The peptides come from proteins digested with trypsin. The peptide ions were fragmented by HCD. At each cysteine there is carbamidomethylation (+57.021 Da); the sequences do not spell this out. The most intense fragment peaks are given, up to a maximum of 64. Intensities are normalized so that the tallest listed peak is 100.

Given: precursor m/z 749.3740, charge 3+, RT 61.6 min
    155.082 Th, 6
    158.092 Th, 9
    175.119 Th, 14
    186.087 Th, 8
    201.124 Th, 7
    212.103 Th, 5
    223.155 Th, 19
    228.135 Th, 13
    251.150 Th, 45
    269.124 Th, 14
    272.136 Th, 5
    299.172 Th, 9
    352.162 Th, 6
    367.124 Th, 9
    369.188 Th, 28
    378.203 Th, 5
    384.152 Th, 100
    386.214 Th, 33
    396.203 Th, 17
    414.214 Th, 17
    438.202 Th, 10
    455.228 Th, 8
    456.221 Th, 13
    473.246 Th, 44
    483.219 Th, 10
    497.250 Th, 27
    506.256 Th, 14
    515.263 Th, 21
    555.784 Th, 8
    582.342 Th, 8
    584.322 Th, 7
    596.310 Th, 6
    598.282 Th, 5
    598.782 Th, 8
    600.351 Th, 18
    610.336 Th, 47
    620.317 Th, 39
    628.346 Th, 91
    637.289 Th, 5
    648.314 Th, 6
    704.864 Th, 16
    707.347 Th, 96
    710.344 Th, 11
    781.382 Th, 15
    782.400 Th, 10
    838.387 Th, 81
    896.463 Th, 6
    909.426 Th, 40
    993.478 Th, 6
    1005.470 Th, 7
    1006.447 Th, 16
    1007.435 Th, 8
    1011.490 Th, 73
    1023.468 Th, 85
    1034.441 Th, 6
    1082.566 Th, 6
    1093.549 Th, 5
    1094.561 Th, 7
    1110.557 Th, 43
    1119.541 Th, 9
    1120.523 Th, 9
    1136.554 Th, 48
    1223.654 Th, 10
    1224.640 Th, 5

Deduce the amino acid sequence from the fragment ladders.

Precursor: m/z 749.3740; charge: 3+; neutral mass: 2245.100 Da.

y ions read from the C-terminal end; the starting point is water plus a proton (19.018):
y1 175.119: +156.101 = R
y3 386.214: +211.095 = perhaps N + P (order unknown)
y4 473.246: +87.032 = S
y5 620.317: +147.071 = F
y6 707.347: +87.030 = S
y7 838.387: +131.040 = M
y8 909.426: +71.039 = A
y9 1023.468: +114.042 = N
y10 1136.554: +113.086 = L/I
Delta (MH+ - last y): 1109.55 = a gap (residues unknown)

Starting from a proton (1.007), the b series reads from the N-terminus:
b2 251.150: +250.143 = perhaps H + L/I (order unknown)
b3 414.214: +163.064 = Y
b4 515.263: +101.049 = T
b5 628.346: +113.083 = L/I
b 896.463: +268.117 = perhaps H + M (order unknown)
b 1011.490: +115.027 = D
b 1110.557: +99.067 = V
b 1223.654: +113.097 = L/I

These steps get as far as [250.143 Da]YTL[268.117 Da]DVLNAMSFS[211.095 Da]R, leaving the gaps open. I and L are not distinguished.

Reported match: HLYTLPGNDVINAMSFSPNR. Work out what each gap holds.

250.143 = HL (calculated 250.143)
268.117 = PGN (calculated 268.117)
211.095 = PN (calculated 211.096)
Calculated mass 2245.095 Da; observed 2245.100 Da.

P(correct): 0.99
Fragment matches: 175.119 y1+; 386.214 y3+; 473.246 y4+; 620.317 y5+; 707.347 y6+; 838.387 y7+; 909.426 y8+; 1023.468 y9+; 1136.554 y10+; 251.150 b2+; 414.214 b3+; 515.263 b4+; 628.346 b5+; 896.463 b8+; 1011.490 b9+; 1110.557 b10+; 555.784 b10++; 1223.654 b11+; 704.864 b13++; 158.092 y1-NH3+; 272.136 y2-NH3+; 369.188 y3-NH3+; 456.221 y4-NH3+; 1006.447 y9-NH3+; 396.203 b3-H2O+; 497.250 b4-H2O+; 610.336 b5-H2O+; 993.478 b9-H2O+; 223.155 a2+; 600.351 a5+; 1082.566 a10+; 155.082 internal-PG; 186.087 internal-NA; 212.103 internal-PN; 228.135 internal-IN; 269.124 internal-PGN; 299.172 internal-INA; 378.203 internal-LYT; 384.152 internal-PGND; 483.219 internal-PGNDV